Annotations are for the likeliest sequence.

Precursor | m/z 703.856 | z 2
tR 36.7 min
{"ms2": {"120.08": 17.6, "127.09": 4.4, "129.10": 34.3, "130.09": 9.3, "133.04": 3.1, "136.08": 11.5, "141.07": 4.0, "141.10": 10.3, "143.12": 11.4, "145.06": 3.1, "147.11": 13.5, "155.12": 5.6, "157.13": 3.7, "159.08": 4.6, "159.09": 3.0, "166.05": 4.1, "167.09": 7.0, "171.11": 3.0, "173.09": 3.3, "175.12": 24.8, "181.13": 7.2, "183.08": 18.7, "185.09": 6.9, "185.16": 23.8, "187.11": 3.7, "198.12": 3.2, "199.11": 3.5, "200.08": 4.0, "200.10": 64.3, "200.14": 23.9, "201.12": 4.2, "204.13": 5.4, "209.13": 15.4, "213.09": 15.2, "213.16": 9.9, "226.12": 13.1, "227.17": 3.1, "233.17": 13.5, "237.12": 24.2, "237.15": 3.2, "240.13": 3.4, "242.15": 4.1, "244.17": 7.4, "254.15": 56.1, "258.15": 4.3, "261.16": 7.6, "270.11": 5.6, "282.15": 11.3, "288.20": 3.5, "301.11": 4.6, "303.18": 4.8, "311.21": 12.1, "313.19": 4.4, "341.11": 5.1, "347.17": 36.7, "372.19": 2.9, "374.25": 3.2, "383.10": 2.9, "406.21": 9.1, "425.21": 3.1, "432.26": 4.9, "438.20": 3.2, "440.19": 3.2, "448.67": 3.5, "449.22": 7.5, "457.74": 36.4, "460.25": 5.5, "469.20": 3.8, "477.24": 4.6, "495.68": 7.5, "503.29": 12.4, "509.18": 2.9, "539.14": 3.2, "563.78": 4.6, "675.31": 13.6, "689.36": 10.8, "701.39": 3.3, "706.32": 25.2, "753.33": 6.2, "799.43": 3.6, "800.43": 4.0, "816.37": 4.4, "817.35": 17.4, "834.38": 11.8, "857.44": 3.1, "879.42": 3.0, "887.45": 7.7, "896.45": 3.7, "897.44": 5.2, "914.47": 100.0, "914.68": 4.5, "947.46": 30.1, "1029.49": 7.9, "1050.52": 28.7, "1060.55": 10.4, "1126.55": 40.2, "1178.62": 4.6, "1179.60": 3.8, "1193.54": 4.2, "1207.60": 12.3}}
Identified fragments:
mz,ion
147.11,y1 +K
406.21,y3 +C(+57.02)V
477.24,y4 +A
706.32,y6 +GD(+57.02)
834.38,y7 +Q
947.46,y8 +L
1060.55,y9 +I
1207.60,y10 +F
200.10,b2 +AQ
347.17,b3 +F
460.25,b4 +I
701.39,b6 +LQ
129.10,y1-H2O
130.09,y1-NH3
816.37,y7-H2O
817.35,y7-NH3
183.08,b2-NH3
432.26,a4
301.11,int(GD(+57.02)A)
374.25,int(FIL)
120.08,immonium F
133.04,immonium C(cam)
Match: AQFILQGD(+57.02)AC(+57.02)VK (favoured)
Neutral mass: 1405.697 Da

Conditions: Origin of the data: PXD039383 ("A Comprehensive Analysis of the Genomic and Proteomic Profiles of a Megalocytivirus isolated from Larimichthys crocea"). Material from Megalocytivirus sp. was analysed. Lysis in urea/SDS buffer, reduction with DTT, alkylation with iodoacetamide, acetone precipitation, trypsin digestion, C18 desalting; nanoLC C18 with Q Exactive HF, data-dependent acquisition, m/z 350-1500. The sample: strain: FD201807; material: supernatant of virus-infected cells; genome: OQ475017. Digested with trypsin. These are HCD spectra acquired on Q Exactive HF.